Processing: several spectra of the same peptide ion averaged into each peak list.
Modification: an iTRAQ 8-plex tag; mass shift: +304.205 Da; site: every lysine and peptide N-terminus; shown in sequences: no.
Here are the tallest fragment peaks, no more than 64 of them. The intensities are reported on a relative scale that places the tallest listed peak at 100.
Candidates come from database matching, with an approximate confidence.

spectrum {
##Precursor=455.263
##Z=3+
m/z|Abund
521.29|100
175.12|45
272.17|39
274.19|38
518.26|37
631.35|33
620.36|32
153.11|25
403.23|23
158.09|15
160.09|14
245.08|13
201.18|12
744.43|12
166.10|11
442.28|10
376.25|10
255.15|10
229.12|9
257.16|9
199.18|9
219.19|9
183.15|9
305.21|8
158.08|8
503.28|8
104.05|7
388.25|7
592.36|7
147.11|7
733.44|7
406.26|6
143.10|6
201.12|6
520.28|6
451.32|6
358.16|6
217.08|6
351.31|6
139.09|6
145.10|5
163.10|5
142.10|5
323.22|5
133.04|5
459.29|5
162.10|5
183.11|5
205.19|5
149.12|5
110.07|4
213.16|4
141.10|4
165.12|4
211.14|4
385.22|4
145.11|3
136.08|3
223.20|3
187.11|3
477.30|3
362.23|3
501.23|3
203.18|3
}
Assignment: TDVLIDEVR 99%
Modified residues: only the fixed ones
Calculated mass: 1362.7661 Da
Share of listed intensity explained: 58%
Bonds covered: 8 of 8
Source protein: Aconitate hydratase B (acnB, P36683)
Residues whose order the peaks leave open: none
Annotated peaks:
158.09,y(1)-NH3
175.12,y(1)
201.12,internal ID-CO
213.16,internal VL
217.08,internal DE-CO
229.12,internal ID
245.08,internal DE
257.16,y(2)-NH3
274.19,y(2)
305.21,intact tag
358.16,internal IDE
385.22,y(3)-H2O
403.23,y(3)
406.26,b(1)
501.23,y(4)-NH3
503.28,b(2)-H2O
518.26,y(4)
521.29,b(2)
592.36,a(3)
620.36,b(3)
631.35,y(5)
744.43,y(6)

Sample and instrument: Derived from Escherichia coli. Fragmentation was done with HCD.